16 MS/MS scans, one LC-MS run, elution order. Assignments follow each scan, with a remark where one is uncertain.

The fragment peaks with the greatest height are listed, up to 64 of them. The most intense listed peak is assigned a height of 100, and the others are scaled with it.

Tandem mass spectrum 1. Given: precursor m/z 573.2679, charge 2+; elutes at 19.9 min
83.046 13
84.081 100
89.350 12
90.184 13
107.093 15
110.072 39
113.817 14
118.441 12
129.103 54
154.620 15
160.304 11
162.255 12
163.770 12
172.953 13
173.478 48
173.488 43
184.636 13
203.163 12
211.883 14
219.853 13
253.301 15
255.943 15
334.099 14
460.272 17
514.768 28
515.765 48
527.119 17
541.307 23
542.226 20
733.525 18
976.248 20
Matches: none found

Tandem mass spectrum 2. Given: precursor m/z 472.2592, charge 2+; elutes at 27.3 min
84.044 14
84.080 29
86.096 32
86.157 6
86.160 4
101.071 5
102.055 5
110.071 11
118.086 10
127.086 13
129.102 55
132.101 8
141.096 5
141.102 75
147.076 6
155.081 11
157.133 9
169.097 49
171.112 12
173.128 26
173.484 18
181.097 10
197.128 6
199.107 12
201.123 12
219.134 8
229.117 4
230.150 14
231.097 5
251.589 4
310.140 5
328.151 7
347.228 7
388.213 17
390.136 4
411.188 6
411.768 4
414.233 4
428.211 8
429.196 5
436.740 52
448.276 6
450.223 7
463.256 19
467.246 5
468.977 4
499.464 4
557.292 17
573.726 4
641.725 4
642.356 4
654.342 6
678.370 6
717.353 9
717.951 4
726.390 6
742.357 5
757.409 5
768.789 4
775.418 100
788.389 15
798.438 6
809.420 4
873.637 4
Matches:
1. APPTETKSL (prob. 98%)
Intensity explained: 64%; Protein match: Bromodomain adjacent to zinc finger domain protein 1A (BAZ1A, Q9NRL2); Location: 1321-1329
Peak labels: immonium E-H2O (84.044), immonium K-NH3 (84.080), immonium L/I (86.096), immonium E (102.055), y1+ (132.101), a2+ (141.102), b2+ (169.097), int PT-CO (171.112), int PT-H2O (181.097), int PT (199.107), y2-H2O+ (201.123), y2+ (219.134), int TK (230.150), int TE (231.097), int PTE-H2O (310.140), int PTE (328.151), y3+ (347.228), y7++ (388.213), int PTET (429.196), y8++ (436.740), y4+ (448.276), parent-H2O++ (463.256), int PTETK (557.292), int PPTETK (654.342), y6+ (678.370), y7-H2O+ (757.409), y7+ (775.418)

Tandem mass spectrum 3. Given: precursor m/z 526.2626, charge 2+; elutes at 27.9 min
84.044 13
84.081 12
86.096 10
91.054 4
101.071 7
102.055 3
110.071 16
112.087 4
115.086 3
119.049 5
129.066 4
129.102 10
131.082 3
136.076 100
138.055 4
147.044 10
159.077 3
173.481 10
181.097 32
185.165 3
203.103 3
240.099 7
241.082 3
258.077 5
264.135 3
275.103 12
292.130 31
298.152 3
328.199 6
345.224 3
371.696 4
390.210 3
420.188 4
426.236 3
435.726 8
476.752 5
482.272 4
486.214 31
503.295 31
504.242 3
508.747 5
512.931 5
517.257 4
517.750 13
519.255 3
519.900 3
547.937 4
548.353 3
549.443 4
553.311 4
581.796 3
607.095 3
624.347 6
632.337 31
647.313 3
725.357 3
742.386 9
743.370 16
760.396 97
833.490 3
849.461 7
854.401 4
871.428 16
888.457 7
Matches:
1. YQQEGTRGL (prob. 85%)
2. YQQEISQR (prob. 10%)
Intensity explained: 64%
Peak labels for the first candidate: immonium E-H2O (84.044), immonium L/I (86.096), immonium Q (101.071), immonium E (102.055), immonium R-NH3 (112.087), int GT-CO (131.082), immonium Y (136.076), int GT (159.077), a2+ (264.135), b2-NH3+ (275.103), b2+ (292.130), y3-NH3+ (328.199), y3+ (345.224), y7-H2O++ (371.696), b3+ (420.188), y8-H2O++ (435.726), y5+ (503.295), parent-H2O++ (517.257), parent-NH3++ (517.750), y6+ (632.337), y7-H2O+ (742.386), y7-NH3+ (743.370), y7+ (760.396), y8-NH3+ (871.428), y8+ (888.457)

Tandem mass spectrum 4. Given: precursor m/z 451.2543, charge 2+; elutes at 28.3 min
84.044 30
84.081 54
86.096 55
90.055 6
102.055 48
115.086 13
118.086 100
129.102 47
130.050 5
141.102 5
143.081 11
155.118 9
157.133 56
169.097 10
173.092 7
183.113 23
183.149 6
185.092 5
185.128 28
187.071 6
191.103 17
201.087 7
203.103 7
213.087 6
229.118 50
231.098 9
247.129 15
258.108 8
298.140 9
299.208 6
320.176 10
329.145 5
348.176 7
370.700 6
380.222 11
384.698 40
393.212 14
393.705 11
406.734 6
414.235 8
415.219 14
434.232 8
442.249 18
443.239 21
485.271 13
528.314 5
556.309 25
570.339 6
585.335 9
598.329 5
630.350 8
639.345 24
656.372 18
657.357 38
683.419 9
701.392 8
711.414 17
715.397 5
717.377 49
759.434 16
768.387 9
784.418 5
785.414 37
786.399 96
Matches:
1. ALSSKPAEV (prob. 85%)
Intensity explained: 44%; Protein match: Serine incorporator 5 (SERINC5, Q86VE9); Location: 278-286
Peak labels: immonium E-H2O (84.044), immonium K-NH3 (84.081), immonium L/I (86.096), immonium E (102.055), y1+ (118.086), a2+ (157.133), b2+ (185.128), y2-H2O+ (229.118), y2+ (247.129), int PAE (298.140), y4+ (415.219), parent-H2O++ (442.249), y6+ (630.350), y7+ (717.377), b8+ (784.418)

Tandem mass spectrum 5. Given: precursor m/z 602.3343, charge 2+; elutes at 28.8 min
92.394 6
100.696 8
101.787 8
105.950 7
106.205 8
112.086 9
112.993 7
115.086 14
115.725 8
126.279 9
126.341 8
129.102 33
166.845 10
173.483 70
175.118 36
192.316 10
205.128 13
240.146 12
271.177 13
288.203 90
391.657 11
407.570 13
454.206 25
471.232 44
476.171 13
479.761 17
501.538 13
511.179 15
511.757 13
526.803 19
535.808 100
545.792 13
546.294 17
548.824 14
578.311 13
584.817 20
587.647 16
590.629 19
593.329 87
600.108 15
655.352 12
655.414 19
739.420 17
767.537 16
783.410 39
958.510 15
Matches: no reliable match

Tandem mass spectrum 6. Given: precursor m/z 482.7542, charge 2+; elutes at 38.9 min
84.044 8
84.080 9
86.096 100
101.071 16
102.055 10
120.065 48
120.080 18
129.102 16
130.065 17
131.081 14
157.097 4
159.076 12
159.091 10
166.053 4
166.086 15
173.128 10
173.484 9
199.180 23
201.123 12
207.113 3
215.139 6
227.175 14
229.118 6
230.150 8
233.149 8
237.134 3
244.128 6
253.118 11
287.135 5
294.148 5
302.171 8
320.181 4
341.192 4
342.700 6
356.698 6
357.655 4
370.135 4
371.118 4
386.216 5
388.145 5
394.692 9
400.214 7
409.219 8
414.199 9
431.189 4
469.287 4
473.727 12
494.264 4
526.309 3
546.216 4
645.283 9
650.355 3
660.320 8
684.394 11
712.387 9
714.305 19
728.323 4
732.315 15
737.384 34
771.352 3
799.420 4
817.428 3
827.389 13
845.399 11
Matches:
1. SPRKGWSF (prob. 80%)
Peak labels: immonium K-NH3 (84.080), immonium F (120.080), a2+ (157.097), immonium W (159.091), y1+ (166.086), y2+ (253.118), b3+ (341.192), b6++ (356.698), b7++ (400.214), b4+ (469.287), b5+ (526.309), a6+ (684.394), b6+ (712.387), b7+ (799.420)
Probable co-eluting peptide: SAQGSDVSLT, 2+, precursor 482.73. Ions: y1+ (120.065), b2+ (159.076), y2+ (233.149), b3+ (287.135), y3+ (320.181), b5+ (431.189), b6+ (546.216), b7+ (645.283), b8+ (732.315), b9+ (845.399)

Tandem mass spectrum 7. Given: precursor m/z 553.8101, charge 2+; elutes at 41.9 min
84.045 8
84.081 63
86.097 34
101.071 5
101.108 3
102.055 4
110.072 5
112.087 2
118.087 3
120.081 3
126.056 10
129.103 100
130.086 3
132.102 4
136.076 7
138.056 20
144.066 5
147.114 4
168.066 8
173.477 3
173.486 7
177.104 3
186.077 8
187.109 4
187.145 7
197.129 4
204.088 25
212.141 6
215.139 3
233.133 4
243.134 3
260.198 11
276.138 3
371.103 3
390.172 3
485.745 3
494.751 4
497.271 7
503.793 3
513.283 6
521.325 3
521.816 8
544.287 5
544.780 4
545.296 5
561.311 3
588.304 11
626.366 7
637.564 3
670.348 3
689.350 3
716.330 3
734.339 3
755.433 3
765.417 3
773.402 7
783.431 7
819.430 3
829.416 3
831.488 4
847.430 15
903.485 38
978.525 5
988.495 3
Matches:
1. KM(ox)IEESLKI (prob. 90%)
Intensity explained: 35%; Protein match: Centriole and centriolar satellite protein OFD1 (OFD1, O75665); Location: 920-928
Peak labels: immonium E-H2O (84.045), immonium K-NH3 (84.081), immonium L/I (86.097), a1+ (101.108), immonium E (102.055), y1+ (132.102), b2-CH4SO+ (212.141), y2+ (260.198), b2+ (276.138), parent-CH4SO++ (521.816), parent-NH3++ (545.296), b6-CH4SO+ (670.348), b6-H2O+ (716.330), b6+ (734.339), b7-CH4SO+ (783.431), a7+ (819.430), b7-H2O+ (829.416), y7+ (831.488), b7+ (847.430), y8+ (978.525)

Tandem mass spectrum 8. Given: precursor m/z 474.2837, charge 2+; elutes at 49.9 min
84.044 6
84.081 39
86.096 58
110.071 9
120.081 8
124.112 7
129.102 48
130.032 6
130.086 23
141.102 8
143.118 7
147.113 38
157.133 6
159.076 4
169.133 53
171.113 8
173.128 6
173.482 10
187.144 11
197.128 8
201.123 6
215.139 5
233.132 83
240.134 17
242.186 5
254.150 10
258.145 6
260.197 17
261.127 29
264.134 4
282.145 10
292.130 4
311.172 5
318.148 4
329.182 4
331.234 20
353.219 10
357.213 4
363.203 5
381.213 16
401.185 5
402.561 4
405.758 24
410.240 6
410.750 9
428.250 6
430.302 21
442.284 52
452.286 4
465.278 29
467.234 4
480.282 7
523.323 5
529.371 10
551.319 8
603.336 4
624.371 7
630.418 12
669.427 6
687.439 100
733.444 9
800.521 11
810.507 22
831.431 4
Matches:
1. IM(ox)GTVLGIK (prob. 98%)
Intensity explained: 66%; Protein match: Mitogen-activated protein kinase kinase kinase 4 (MAP3K4, Q9Y6R4); Location: 409-417
Peak labels: immonium K-NH3 (84.081), immonium L/I (86.096), y1-H2O+ (129.102), y1-NH3+ (130.086), int LG-CO (143.118), y1+ (147.113), int GT (159.076), int LG (171.113), int TV-CO (173.128), b2-CH4SO+ (197.128), int TV (201.123), a2+ (233.132), int GTV-H2O (240.134), y2-H2O+ (242.186), b3-CH4SO+ (254.150), int GTV (258.145), y2+ (260.197), b2+ (261.127), b3+ (318.148), b4-H2O+ (401.185), y4+ (430.302), parent-CH4SO++ (442.284), parent-H2O++ (465.278), y5+ (529.371), b7-CH4SO+ (624.371), y6+ (630.418), y7-H2O+ (669.427), y7+ (687.439)

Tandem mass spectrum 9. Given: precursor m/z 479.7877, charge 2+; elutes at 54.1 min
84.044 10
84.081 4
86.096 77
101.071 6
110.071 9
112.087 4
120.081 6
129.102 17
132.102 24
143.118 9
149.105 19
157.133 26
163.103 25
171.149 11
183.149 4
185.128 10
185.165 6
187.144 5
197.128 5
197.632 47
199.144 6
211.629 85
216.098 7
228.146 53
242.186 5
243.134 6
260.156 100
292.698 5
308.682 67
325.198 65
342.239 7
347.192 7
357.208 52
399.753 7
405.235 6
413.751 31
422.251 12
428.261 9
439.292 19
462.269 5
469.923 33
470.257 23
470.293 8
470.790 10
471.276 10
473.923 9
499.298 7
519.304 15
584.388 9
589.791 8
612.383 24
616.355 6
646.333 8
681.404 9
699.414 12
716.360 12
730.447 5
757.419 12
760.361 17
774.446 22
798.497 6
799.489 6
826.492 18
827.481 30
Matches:
1. ALSRALSQL (prob. 90%)
Intensity explained: 27%
Peak labels: immonium Q-NH3 (84.044), immonium L/I (86.096), immonium Q (101.071), immonium R-NH3 (112.087), y1+ (132.102), a2+ (157.133), b2+ (185.128), y2-NH3+ (243.134), y3+ (347.192), b8-H2O++ (405.235), b4+ (428.261), parent-NH3++ (471.276), b5+ (499.298), a6+ (584.388), b6+ (612.383), b7-H2O+ (681.404), b7+ (699.414), y7-NH3+ (757.419), y7+ (774.446), b8+ (827.481)
Probable co-eluting peptide: RAPPPPPLL, 2+, precursor 479.30. Ions: b2+ (228.146), b3+ (325.198), y3+ (342.239), b4+ (422.251), y4+ (439.292), b5+ (519.304), b6+ (616.355), y7+ (730.447), b8+ (826.492)

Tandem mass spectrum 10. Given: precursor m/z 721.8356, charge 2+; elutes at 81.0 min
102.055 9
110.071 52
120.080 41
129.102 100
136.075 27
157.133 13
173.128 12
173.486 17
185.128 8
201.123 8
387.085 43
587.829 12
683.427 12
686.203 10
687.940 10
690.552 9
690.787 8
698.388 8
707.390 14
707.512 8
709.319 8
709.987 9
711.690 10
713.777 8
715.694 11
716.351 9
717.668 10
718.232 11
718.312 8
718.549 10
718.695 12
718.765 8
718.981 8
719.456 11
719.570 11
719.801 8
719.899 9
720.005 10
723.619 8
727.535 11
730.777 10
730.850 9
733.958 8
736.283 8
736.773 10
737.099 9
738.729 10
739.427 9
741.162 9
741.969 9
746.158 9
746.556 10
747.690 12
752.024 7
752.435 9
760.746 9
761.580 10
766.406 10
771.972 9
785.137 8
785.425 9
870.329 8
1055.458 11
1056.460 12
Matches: no reliable match

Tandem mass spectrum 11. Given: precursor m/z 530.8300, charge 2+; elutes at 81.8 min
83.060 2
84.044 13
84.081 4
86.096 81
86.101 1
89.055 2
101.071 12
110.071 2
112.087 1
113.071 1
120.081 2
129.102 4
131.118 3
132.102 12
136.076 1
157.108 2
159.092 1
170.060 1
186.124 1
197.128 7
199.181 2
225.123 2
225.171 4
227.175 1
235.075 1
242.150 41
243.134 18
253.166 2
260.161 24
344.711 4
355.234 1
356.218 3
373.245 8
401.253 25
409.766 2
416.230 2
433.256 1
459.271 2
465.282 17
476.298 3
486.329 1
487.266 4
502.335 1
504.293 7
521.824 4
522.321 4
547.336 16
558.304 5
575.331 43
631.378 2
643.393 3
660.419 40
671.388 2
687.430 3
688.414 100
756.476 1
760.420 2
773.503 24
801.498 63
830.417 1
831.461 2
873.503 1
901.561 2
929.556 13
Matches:
1. RLYAAIIQL (prob. 95%)
Intensity explained: 91%; Protein match: mRNA export factor GLE1 (GLE1, Q53GS7); Location: 575-583
Peak labels: immonium Q-NH3 (84.044), immonium L/I (86.096), immonium Q (101.071), immonium R-NH3 (112.087), y1+ (132.102), immonium Y (136.076), int II-CO (199.181), int II (227.175), y2-H2O+ (242.150), y2-NH3+ (243.134), b2-NH3+ (253.166), y2+ (260.161), b6++ (344.711), y3-H2O+ (355.234), y3-NH3+ (356.218), y3+ (373.245), b7++ (401.253), b3-NH3+ (416.230), b3+ (433.256), b8++ (465.282), a4+ (476.298), y4+ (486.329), b4-NH3+ (487.266), b4+ (504.293), parent-H2O++ (521.824), parent-NH3++ (522.321), a5+ (547.336), b5-NH3+ (558.304), b5+ (575.331), a6+ (660.419), b6-NH3+ (671.388), b6+ (688.414), a7+ (773.503), b7+ (801.498), a8+ (901.561), b8+ (929.556)

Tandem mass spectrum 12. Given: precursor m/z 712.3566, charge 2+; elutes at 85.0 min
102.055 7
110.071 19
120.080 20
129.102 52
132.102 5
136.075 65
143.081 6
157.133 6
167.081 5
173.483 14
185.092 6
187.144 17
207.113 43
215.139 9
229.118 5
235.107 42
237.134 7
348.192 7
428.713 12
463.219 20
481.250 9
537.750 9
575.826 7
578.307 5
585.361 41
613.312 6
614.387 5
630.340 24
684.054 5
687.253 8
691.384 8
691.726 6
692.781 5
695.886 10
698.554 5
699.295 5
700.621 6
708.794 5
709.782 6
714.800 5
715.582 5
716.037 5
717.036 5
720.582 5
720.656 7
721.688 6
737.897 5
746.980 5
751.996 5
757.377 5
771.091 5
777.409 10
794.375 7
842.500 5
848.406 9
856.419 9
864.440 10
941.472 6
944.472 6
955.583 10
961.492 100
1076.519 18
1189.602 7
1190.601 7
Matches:
1. YALDPSFPRMNL (prob. 99%)
Intensity explained: 52%; Protein match: RNA cytosine C(5)-methyltransferase NSUN2 (NSUN2, Q08J23); Location: 537-548
Peak labels: immonium F (120.080), y1+ (132.102), immonium Y (136.075), int PS-H2O (167.081), int PS (185.092), a2+ (207.113), y2-NH3+ (229.118), b2+ (235.107), b3+ (348.192), b4+ (463.219), y8++ (481.250), y5-NH3+ (613.312), y5+ (630.340), y6+ (777.409), b7+ (794.375), y7+ (864.440), y8-NH3+ (944.472), y8+ (961.492), y9+ (1076.519), y10+ (1189.602), y10+ 13C (1190.601)

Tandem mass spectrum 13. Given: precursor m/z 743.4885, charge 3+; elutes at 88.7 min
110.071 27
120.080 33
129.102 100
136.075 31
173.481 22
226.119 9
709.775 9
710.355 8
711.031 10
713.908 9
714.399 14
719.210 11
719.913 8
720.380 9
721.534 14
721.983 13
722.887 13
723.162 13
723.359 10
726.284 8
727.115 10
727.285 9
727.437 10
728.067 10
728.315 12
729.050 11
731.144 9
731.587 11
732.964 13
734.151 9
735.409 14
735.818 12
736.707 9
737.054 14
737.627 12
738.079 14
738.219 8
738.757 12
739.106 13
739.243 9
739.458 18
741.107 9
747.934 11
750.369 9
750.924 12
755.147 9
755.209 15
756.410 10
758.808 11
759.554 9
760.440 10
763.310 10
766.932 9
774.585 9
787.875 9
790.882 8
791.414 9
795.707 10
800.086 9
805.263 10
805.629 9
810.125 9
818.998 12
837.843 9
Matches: unassigned

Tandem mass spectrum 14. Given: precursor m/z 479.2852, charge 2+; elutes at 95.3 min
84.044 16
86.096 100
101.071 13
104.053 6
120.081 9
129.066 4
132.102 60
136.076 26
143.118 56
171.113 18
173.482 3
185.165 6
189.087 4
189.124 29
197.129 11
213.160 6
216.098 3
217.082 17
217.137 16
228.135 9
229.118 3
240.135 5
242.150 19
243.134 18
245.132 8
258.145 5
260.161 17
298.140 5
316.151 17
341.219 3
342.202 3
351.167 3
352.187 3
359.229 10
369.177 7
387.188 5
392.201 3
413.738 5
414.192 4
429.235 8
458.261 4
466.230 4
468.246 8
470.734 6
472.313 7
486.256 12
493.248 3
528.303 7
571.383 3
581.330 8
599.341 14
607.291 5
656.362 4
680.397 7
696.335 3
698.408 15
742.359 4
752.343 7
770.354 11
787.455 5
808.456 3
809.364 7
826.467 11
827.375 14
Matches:
1. LGSEVLNLL (prob. 95%)
Intensity explained: 60%; Protein match: Schlafen family member 5 (SLFN5, Q08AF3); Location: 548-556
Peak labels: immonium E-H2O (84.044), immonium L/I (86.096), y1+ (132.102), a2+ (143.118), b2+ (171.113), int VL-CO (185.165), int SE-CO (189.087), int VL (213.160), int SE (217.082), int LN (228.135), int EV (229.118), b3-H2O+ (240.135), b3+ (258.145), int SEV-H2O (298.140), int SEV (316.151), y3-H2O+ (341.219), y3-NH3+ (342.202), y3+ (359.229), b4-H2O+ (369.177), b4+ (387.188), int SEVL (429.235), a5+ (458.261), b5-H2O+ (468.246), y4+ (472.313), b5+ (486.256), y5+ (571.383), b6-H2O+ (581.330), b6+ (599.341), y7+ (787.455), b8-H2O+ (808.456), b8+ (826.467)

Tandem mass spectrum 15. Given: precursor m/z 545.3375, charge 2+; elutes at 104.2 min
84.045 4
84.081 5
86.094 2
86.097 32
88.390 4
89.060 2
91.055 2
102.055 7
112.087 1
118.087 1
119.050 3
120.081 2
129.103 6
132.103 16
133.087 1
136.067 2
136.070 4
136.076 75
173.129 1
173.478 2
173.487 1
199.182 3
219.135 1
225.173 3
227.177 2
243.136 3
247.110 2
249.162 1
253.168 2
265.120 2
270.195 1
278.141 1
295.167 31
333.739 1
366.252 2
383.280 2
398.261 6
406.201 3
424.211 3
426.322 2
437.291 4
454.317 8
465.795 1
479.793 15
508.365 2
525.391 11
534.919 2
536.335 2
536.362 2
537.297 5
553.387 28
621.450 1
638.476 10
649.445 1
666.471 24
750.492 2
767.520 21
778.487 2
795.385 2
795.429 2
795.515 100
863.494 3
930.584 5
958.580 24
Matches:
1. IARVILEYI (prob. 85%)
Intensity explained: 84%; Protein match: Choline transporter-like protein 4 (SLC44A4, Q53GD3); Location: 514-522
Peak labels: immonium E-H2O (84.045), immonium L/I (86.097), immonium E (102.055), immonium R-NH3 (112.087), y1+ (132.103), immonium Y (136.076), int IL-CO (199.182), int IL (227.177), int LE (243.136), y2+ (295.167), b6++ (333.739), b7++ (398.261), y3-H2O+ (406.201), y3+ (424.211), b8++ (479.793), a5+ (525.391), parent-H2O++ (536.335), b5-NH3+ (536.362), y4+ (537.297), b5+ (553.387), a6+ (638.476), b6-NH3+ (649.445), b6+ (666.471), a7+ (767.520), b7-NH3+ (778.487), b7+ (795.515), a8+ (930.584), b8+ (958.580)

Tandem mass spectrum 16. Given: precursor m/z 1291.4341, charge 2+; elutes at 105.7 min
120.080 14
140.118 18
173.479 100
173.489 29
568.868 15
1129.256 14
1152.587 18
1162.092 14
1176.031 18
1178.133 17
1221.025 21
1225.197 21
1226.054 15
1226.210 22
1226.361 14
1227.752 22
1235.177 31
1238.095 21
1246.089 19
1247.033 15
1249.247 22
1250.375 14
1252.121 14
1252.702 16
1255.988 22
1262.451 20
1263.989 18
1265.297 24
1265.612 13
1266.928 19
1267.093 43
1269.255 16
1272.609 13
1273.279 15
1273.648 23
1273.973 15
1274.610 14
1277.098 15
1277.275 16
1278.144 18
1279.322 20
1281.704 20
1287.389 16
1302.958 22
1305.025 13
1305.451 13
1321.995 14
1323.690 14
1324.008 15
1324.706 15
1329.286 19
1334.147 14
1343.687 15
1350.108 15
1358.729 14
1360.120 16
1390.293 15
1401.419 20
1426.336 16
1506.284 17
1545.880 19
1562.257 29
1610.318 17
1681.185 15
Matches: unassigned

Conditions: In terms of species, the sample is from Homo sapiens. Recorded for this sample: run type: fraction series; strain: SK-N-MC expressing HLA-A*02:01; material: cells; health: Ewing sarcoma; treatment: interferon gamma; dose: 100 IU/mL; time: 24 h; extract: HLA class I peptides (bb7.2 immunoprecipitation); fraction: 10. No protease step here; the peptides were measured undigested. Data were collected with HCD fragmentation on Orbitrap Fusion.